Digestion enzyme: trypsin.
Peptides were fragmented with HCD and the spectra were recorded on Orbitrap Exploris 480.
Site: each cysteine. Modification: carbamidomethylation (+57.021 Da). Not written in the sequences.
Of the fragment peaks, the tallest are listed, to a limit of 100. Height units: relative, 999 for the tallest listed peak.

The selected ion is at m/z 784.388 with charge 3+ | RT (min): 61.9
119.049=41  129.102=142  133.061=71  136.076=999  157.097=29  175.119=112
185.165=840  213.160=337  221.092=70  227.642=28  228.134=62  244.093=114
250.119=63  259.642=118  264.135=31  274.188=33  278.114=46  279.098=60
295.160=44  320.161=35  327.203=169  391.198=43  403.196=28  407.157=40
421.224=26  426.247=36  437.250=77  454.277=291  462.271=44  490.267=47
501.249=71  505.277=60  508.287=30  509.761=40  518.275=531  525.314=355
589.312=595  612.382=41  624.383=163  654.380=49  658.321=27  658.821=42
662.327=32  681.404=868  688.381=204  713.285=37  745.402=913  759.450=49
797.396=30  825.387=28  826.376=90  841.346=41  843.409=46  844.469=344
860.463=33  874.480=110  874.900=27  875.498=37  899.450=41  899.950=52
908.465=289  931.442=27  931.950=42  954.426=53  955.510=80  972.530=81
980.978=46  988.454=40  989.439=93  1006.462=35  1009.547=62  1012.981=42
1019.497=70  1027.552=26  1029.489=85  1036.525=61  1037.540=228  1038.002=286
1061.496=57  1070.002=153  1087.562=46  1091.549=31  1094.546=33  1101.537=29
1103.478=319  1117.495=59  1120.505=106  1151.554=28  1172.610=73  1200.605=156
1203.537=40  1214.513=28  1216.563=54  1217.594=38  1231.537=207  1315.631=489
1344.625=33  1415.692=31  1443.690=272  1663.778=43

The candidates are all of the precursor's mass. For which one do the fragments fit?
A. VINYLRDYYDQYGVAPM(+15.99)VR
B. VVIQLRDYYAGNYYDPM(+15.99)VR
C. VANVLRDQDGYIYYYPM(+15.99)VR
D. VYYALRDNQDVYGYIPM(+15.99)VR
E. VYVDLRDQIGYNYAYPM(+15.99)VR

A
Count the b and y ions that match: 27 for A, 5 for B, 6 for C, 5 for D and 6 for E.

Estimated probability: 99%
Labelled peaks: 129.102 (internal GV-CO), 136.076 (imm. Y), 157.097 (internal GV), 175.119 (y1), 185.165 (a2), 213.160 (b2), 221.092 (internal YG), 227.642 (y4-CH4SO^2), 228.134 (internal IN), 244.093 (internal DQ), 250.119 (internal NY-CO), 259.642 (y4^2), 274.188 (y2), 278.114 (internal NY), 279.098 (internal DY), 295.160 (y5^2), 320.161 (internal YGV), 327.203 (b3), 391.198 (internal INY), 407.157 (internal YDQ), 421.224 (y3), 454.277 (y4-CH4SO), 462.271 (a4), 490.267 (b4), 501.249 (y4-NH3), 518.275 (y4), 525.314 (y5-CH4SO), 589.312 (y5), 624.383 (y6-CH4SO), 658.321 (b10^2), 658.821 (b10^2 iso1), 681.404 (y7-CH4SO), 688.381 (y6), 745.402 (y7), 759.450 (b6), 844.469 (y8-CH4SO), 874.480 (b7), 874.900 (y14^2), 899.450 (y15-CH4SO^2), 899.950 (y15-CH4SO^2 iso1), 908.465 (y8), 931.442 (y15^2), 931.950 (y15^2 iso1), 972.530 (y9-CH4SO), 980.978 (y16-CH4SO^2), 1009.547 (a8), 1012.981 (y16^2), 1019.497 (y9-NH3), 1036.525 (y9), 1037.540 (b8), 1038.002 (y17-CH4SO^2), 1061.496 (y17-NH3^2), 1070.002 (y17^2), 1151.554 (y10), 1172.610 (a9), 1200.605 (b9), 1315.631 (b10), 1415.692 (a11), 1443.690 (b11), 1663.778 (b13)